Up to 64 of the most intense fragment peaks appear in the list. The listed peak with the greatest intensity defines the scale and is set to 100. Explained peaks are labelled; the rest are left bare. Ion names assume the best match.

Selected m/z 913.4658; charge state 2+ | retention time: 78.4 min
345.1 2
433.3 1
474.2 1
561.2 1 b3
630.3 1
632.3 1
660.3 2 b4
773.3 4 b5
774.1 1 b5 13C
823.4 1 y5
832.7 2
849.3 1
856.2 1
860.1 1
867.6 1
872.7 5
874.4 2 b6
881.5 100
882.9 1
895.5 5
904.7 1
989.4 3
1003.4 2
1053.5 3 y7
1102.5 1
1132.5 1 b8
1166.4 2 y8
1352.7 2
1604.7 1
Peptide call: [TMT6plex]-DESVITEEM[Oxidation]NGK[TMT6plex]
Match confidence: 90%
PTMs: a TMT 6/10/11-plex tag on the N-terminus, oxidation on M9 and a TMT 6/10/11-plex tag on K12
Formula: C70[13C]8H130N16[15N]2O29S
Monoisotopic mass: 1824.9181 Da
Share of listed intensity explained: 12%
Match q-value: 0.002
Protein: Band 4.1-like protein 2 (Epb41l2, O70318)
Protein's organism: Mus musculus
Order taken from the database: D1-S3, M9-K12

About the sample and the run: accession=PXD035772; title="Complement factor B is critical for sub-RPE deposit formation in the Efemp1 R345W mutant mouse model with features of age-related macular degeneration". Organism of origin: Mus musculus. Cleaved with trypsin. Mass spectrometer: Orbitrap Fusion Lumos. Fragmentation method: CID. The fragment scans are low resolution (about ±0.5 m/z).